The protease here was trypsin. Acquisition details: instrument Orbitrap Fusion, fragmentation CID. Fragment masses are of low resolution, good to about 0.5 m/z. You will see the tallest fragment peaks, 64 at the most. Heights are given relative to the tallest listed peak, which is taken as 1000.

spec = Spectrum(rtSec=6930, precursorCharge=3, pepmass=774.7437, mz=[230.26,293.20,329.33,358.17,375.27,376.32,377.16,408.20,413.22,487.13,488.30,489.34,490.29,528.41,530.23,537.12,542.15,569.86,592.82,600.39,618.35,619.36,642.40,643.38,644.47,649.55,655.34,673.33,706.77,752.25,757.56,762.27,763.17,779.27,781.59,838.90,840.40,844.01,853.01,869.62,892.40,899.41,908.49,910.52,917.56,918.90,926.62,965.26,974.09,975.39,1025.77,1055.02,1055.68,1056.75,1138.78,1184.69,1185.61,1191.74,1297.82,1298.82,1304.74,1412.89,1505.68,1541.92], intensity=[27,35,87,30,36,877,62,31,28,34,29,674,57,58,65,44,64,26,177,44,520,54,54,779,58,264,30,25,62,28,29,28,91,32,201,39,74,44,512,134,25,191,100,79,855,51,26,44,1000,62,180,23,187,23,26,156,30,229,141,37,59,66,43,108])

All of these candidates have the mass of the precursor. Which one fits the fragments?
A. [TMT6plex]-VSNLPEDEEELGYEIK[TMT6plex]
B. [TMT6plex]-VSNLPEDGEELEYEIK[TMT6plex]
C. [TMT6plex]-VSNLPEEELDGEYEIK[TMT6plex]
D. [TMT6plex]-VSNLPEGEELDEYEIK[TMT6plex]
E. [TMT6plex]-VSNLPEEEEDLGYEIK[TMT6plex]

Best fit: D

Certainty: near certain, 99%
Fragment assignments:
- 376.32: y1 +K[TMT6plex]
- 489.34: y2 +I
- 618.35: y3 +E
- 781.59: y4 +Y
- 910.52: y5 +E
- 1025.77: y6 +D
- 1138.78: y7 +L
- 569.86: y7++
- 329.33: b1 +[TMT6plex]-V
- 530.23: b3 +SN
- 643.38: b4 +L
- 869.62: b6 +PE
- 926.62: b7 +G
- 1055.68: b8 +E
- 528.41: b8++
- 1184.69: b9 +E
- 592.82: b9++
- 1297.82: b10 +L
- 649.55: b10++
- 1412.89: b11 +D
- 1541.92: b12 +E
- 853.01: b13++ +Y
- 917.56: b14++ +E
- 974.09: b15++ +I
- 600.39: y3-H2O
- 844.01: b13-H2O++
- 965.26: b15-H2O++
- 908.49: b14-H2O++ or b7-H2O
- 377.16: y1 iso1
- 490.29: y2 iso1
- 619.36: y3 iso1
- 644.47: b4 iso1
- 1056.75: b8 iso1
- 1185.61: b9 iso1
- 1298.82: b10 iso1